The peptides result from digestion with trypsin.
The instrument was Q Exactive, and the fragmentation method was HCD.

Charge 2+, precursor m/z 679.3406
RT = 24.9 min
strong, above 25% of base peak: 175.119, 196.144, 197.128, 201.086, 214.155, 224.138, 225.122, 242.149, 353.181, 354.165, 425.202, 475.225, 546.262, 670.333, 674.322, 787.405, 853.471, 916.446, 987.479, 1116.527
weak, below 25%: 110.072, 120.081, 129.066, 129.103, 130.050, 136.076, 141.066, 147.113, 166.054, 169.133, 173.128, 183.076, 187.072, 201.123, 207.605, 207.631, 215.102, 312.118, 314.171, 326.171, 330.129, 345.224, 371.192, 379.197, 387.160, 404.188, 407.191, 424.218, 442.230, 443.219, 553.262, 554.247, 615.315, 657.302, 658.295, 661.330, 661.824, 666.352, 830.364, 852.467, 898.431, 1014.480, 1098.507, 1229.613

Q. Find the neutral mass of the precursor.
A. That works out to 1356.667 Da: (m/z − 1.00728) × 2.

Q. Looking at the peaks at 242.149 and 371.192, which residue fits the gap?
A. Observed difference: 129.043. Matching residue: glutamate (E). Residue mass: 129.043.

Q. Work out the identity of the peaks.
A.
y1	175.119
y3	404.188
y4	475.225
y5	546.262
y6	674.322
y7	787.405
y8	916.446
y9	987.479
y10	1116.527
y11	1229.613
b2	242.149
b3	371.192
b4	442.230
y3-NH3	387.160
y8-H2O	898.431
y10-H2O	1098.507
b2-H2O	224.138
b2-NH3	225.122
b3-H2O	353.181
b3-NH3	354.165
b4-H2O	424.218
b4-NH3	425.202
b5-H2O	553.262
b5-NH3	554.247
a2	214.155
precursor-H2O^2+	670.333
internal EA-H2O	183.076
internal EA	201.086
internal EAE-H2O	312.118
internal LEA	314.171
internal EAE	330.129

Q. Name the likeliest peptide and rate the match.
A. QLEAELQAANDR
Confidence in the match: confident, 99%

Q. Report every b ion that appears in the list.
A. b2, b3 and b4.

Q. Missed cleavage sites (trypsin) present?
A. None were missed.

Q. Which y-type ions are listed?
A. y1, y3, y4, y5, y6, y7, y8, y9, y10 and y11.

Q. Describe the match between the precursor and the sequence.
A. Computed m/z 679.3390, giving +2.4 ppm error.